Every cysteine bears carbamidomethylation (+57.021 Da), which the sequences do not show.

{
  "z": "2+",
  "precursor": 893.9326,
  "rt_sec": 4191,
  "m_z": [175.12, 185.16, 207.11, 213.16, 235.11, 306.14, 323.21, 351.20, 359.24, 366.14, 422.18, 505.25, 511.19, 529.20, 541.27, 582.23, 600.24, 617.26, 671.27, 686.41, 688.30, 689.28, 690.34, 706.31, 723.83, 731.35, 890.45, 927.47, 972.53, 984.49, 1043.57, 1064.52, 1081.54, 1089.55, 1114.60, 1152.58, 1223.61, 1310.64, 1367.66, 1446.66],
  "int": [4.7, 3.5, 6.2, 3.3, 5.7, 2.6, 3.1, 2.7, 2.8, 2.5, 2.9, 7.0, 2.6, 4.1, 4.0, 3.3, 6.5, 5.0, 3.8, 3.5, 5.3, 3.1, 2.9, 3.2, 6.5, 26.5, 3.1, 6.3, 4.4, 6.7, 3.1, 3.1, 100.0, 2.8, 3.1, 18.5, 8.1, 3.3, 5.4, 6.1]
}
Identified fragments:
175.12,y1+
505.25,y4+
731.35,y6+
927.47,y8+
984.49,y9+
1081.54,y10+
541.27,y10++
1152.58,y11+
1223.61,y12+
1310.64,y13+
1367.66,y14+
235.11,b2+
306.14,b3+
706.31,b8+
1064.52,y10-NH3+
617.26,b7-H2O+
688.30,b8-H2O+
689.28,b8-NH3+
207.11,a2+
351.20,internal-PGPV
Possible identities:
1. SFANGSAAPGPVPEGCIR, probability 0.99
Explained intensity: 75%; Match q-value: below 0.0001; Protein: Glutathione S-transferase omega (GSTO1, A0A671WJM6); Protein's organism: Sparus aurata

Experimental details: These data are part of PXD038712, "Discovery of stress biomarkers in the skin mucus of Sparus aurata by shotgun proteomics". Origin (species): Sparus aurata. Conditions of this sample: material: skin mucus; treatment: hypoxia. Cleaved with trypsin. What were the spectra measured on? Q Exactive.